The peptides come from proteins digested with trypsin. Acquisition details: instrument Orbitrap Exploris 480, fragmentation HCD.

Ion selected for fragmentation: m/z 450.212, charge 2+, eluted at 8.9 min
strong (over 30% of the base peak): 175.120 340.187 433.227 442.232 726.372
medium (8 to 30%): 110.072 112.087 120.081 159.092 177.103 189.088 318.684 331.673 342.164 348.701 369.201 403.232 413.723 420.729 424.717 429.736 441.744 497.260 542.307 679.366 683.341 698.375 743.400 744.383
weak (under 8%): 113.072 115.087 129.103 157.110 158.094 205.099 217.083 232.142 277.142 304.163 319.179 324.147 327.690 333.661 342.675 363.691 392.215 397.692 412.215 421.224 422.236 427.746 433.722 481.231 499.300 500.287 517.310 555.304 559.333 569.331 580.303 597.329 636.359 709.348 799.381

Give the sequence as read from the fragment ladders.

The precursor is at m/z 450.212, its charge is 2+, and its neutral mass is 898.409 Da.

The y ladder begins at 19.018 (water plus a proton) and is read from the C-terminus:
y1 175.120: +156.102 = R
y2 232.142: +57.022 = G
y3 369.201: +137.059 = H
y4 497.260: +128.059 = Q
y5 683.341: +186.081 = W
How far from the last y ion to MH+? 216.08 = maybe C + L/I, or D + T, or E + S; order not shown

Result: [216.08 Da]WQHGR, incomplete where a mass is shown.

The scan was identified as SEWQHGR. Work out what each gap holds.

216.08: SE, 216.075 by calculation
Whole peptide: calculated 898.405 Da, measured 898.409.

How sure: 98%
Assignments:
175.120: y1
232.142: y2
369.201: y3
497.260: y4
683.341: y5
217.083: b2
157.110: y1-H2O
158.094: y1-NH3
333.661: y5-NH3^2
397.692: y6-H2O^2
189.088: a2
110.072: immonium H
112.087: immonium R-NH3
159.092: immonium W